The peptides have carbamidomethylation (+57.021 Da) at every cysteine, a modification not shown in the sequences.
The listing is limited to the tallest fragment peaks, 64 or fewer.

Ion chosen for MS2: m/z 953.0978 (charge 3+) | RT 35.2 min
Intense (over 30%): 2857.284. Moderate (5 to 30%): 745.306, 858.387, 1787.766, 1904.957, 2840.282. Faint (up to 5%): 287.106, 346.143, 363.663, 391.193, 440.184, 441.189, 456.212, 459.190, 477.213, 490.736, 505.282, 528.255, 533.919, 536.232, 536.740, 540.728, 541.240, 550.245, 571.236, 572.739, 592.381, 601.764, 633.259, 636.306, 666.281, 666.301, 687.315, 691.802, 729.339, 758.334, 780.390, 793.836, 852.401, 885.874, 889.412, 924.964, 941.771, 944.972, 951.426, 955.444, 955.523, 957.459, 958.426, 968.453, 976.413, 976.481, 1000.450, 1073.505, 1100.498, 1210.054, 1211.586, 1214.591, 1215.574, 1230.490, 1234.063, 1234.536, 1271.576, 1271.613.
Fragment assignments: 391.193 -> y3+ +SER, 528.255 -> y4+ +H, 745.306 -> y6+ +CG, 858.387 -> y7+ +I, 957.459 -> y8+ +V, 1214.591 -> y11+ +GSL, 1271.613 -> y12+ +G, 636.306 -> y12++, 729.339 -> y14++ +DA, 440.184 -> b5+, 541.240 -> b6+ +T, 550.245 -> b12++, 1230.490 -> b13+ +M, 758.334 -> b16++ +VAD, 793.836 -> b17++ +A, 1787.766 -> b20+ +GGS, 1000.450 -> b22++ +LV, 1234.063 -> b26++, 441.189 -> b10-H2O++, 691.802 -> b15-H2O++, 2857.284 -> precursor+
Shortlist:
1. SSGAHTGDVSAEMVADAGGSLVICGHSER (almost certain)
Modified residues: only the fixed ones
Matched intensity: 59%
Bonds covered: 14 of 28
Organism: Caulobacter vibrioides
Observed mass: 2856.272 Da
Residues the ladder does not order: S1-H5, G7-E12, V14-A15, G19-S20, C24-G25, S27-R29

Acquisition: This sample is of Caulobacter vibrioides NA1000 origin. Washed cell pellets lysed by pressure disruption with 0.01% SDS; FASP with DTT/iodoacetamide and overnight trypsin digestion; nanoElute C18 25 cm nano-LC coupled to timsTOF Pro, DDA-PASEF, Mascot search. Sample details: strain: NA1000; material: whole cells. Digestion of the proteins employed trypsin. Which instrument? timsTOF Pro.